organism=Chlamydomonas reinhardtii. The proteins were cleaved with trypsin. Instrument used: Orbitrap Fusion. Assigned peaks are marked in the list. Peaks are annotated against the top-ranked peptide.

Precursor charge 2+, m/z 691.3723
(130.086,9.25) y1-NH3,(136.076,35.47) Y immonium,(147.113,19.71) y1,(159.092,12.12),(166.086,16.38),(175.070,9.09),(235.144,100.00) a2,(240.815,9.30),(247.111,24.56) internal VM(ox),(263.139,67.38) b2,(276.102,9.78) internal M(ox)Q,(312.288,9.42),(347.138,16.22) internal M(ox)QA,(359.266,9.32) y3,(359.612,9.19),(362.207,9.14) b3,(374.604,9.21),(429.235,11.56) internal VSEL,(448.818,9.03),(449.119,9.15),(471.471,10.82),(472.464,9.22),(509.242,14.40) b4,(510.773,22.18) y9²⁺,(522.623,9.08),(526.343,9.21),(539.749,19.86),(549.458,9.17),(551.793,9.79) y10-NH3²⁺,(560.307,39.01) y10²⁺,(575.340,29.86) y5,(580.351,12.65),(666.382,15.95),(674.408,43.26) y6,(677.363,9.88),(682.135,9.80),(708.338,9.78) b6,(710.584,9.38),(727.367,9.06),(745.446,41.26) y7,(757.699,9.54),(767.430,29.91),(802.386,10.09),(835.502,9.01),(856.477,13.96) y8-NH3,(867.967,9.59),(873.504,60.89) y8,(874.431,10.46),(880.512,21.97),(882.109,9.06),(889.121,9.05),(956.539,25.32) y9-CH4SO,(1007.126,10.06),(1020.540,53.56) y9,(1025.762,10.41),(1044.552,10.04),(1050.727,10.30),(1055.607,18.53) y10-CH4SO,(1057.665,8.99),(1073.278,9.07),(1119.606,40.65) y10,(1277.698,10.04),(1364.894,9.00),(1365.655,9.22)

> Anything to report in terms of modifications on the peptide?
Yes. On the peptide: oxidation on M4.

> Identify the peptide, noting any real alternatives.
YVVM(ox)QAVSELVK 0.99

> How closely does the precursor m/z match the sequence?
A theoretical m/z of 691.3734 puts the error at -1.6 ppm.

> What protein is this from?
pyruvate dehydrogenase (acetyl-transferring) (CHLRE_03g194200v5, A0A2K3DYL5), residues 253 to 264.

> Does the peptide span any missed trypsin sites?
None present.

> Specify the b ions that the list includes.
b2, b3, b4 and b6.